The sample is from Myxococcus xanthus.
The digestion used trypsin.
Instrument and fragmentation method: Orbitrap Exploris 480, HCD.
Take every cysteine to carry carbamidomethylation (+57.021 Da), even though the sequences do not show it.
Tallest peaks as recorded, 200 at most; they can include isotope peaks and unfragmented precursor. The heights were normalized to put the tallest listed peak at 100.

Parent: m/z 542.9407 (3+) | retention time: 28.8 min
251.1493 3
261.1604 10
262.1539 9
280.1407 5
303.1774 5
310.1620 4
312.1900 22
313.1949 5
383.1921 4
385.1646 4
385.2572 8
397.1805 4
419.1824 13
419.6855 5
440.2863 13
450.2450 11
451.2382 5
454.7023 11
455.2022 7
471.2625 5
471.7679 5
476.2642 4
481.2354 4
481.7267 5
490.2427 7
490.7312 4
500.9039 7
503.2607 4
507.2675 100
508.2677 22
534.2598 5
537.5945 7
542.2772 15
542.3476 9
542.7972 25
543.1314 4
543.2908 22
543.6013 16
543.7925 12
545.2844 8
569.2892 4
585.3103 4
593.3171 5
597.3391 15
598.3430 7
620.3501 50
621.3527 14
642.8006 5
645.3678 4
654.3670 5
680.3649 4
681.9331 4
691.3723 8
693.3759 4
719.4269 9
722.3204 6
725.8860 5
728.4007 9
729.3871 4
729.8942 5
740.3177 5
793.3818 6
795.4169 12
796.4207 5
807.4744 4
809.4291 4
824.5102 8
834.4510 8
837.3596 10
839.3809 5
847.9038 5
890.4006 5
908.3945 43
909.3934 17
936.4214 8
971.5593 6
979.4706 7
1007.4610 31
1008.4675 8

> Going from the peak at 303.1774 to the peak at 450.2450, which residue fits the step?
The distance between the peaks is 147.0676, which fits the residue mass of phenylalanine (F), 147.0684.

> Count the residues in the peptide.
15 amino acid residues.

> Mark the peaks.
y2 at 303.1774; y3 at 450.2450; y4 at 507.2675; y5 at 620.3501; y6 at 719.4269; y7 at 834.4510; b5 at 476.2642; b7 at 722.3204; b8 at 793.3818; b8^2+ at 397.1805; b9 at 908.3945; b9^2+ at 454.7023; b10 at 1007.4610; y4-NH3 at 490.2427; a10 at 979.4706; int LH at 251.1493; b9^2+ iso1 at 455.2022; y4 iso1 at 508.2677; y5 iso1 at 621.3527; b9 iso1 at 909.3934; b10 iso1 at 1008.4675

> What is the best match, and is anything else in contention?
APGLHDMADVLGFQR - 0.99

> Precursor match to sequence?
A theoretical m/z of 542.9401 puts the error at +1.1 ppm.

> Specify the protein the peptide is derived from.
4-hydroxy-tetrahydrodipicolinate reductase (dapB, Q1CZV9), residues 255 to 269.

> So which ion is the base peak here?
The peak at m/z 507.2675 is the ion y4, which here means the last 4 residues (GFQR), charge 1+.